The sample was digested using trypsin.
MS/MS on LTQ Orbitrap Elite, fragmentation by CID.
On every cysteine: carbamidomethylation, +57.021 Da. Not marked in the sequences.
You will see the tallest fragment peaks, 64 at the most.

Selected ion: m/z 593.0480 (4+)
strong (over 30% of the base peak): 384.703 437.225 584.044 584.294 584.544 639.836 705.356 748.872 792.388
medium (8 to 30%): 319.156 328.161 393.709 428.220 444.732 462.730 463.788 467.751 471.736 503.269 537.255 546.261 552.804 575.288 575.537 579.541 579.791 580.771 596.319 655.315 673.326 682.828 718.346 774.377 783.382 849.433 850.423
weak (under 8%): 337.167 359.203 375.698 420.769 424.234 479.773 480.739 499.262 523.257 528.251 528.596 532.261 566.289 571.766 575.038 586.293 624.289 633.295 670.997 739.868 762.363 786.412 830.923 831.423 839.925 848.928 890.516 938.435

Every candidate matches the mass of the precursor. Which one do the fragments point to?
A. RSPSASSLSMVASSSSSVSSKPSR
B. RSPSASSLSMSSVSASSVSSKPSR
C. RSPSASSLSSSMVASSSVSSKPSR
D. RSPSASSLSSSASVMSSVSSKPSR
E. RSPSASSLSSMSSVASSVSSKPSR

Choose E, RSPSASSLSSMSSVASSVSSKPSR. Tally of matched b and y ions: 18 for A, 23 for B, 21 for C, 20 for D and 27 for E.

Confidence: confident
Fragment matches:
* 328.161 = b7-H2O^2
* 337.167 = b7^2
* 359.203 = y3
* 384.703 = b8-H2O^2
* 393.709 = b8^2
* 424.234 = y8^2
* 428.220 = b4
* 437.225 = b9^2
* 467.751 = y9^2
* 471.736 = b10-H2O^2
* 480.739 = b10^2
* 499.262 = b5
* 503.269 = y10^2
* 528.596 = y16^3
* 532.261 = y22^4
* 537.255 = b11-H2O^2
* 546.261 = b11^2
* 552.804 = y11^2
* 566.289 = y17^3
* 580.771 = b12-H2O^2
* 586.293 = b6
* 596.319 = y12^2
* 624.289 = b13-H2O^2
* 633.295 = b13^2
* 639.836 = y13^2
* 655.315 = b7-H2O
* 670.997 = b21^3
* 673.326 = b7
* 682.828 = b14^2
* 705.356 = y14^2
* 718.346 = b15^2
* 739.868 = y15-H2O^2
* 748.872 = y15^2
* 783.382 = y16-H2O^2
* 786.412 = b8
* 792.388 = y16^2
* 839.925 = y17-H2O^2
* 848.928 = y17^2
* 849.433 = y17^2 M+1